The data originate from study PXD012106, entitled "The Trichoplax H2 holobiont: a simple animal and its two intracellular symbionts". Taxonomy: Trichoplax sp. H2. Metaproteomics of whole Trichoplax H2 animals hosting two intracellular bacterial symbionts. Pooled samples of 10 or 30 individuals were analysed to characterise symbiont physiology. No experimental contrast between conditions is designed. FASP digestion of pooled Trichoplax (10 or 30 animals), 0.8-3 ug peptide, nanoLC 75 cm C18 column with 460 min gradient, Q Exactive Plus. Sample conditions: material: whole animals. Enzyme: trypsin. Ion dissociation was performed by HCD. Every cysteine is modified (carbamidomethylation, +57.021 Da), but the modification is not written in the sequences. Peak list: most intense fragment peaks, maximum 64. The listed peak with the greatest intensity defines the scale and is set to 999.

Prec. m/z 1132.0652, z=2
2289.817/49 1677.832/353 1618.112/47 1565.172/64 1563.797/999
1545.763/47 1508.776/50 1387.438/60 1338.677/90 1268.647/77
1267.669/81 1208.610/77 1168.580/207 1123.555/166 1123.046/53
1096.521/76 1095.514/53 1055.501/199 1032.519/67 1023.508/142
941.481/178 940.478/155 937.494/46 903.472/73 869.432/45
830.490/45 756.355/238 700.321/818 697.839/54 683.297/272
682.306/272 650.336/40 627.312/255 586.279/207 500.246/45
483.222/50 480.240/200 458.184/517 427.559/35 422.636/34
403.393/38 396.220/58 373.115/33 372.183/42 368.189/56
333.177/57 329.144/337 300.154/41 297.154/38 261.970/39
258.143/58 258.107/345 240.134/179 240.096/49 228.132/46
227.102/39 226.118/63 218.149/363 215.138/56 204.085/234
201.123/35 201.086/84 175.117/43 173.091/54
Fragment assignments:
  218.149 y2
  333.177 y3
  480.240 y4
  627.312 y5
  756.355 y6
  869.432 y7
  940.478 y8
  1055.501 y9
  1168.580 y10
  1267.669 y11
  1338.677 y12
  1563.797 y14
  1677.832 y15
  903.472 y16++
  1096.521 y19++
  201.086 b2
  329.144 b3
  458.184 b4
  586.279 b5
  700.321 b6
  1208.610 b11
  697.839 b13++
  1023.508 b18++
  201.123 y2-NH3
  1545.763 y14-H2O
  682.306 b6-H2O
  683.297 b6-NH3
  173.091 a2
  1123.046 precursor-H2O++
  1123.555 precursor-NH3++
  226.118 internal PQ
  240.096 internal EQ-H2O
  240.134 internal EK-H2O
  258.107 internal EQ
  258.143 internal EK
  297.154 internal PQA
  300.154 internal IDA
  372.183 internal EKN
  396.220 internal PQAV
  500.246 internal QEKN
  941.481 y8 iso1
Peptide call: AEQEKNPQAVIDALEFFDAK [0.99]
Modifications: none
Explained intensity: 85%
Bonds covered: 17 of 19
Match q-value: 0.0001
Observed mass: 2262.116 Da
Residues whose order the peaks leave open: P7-Q8, A19-K20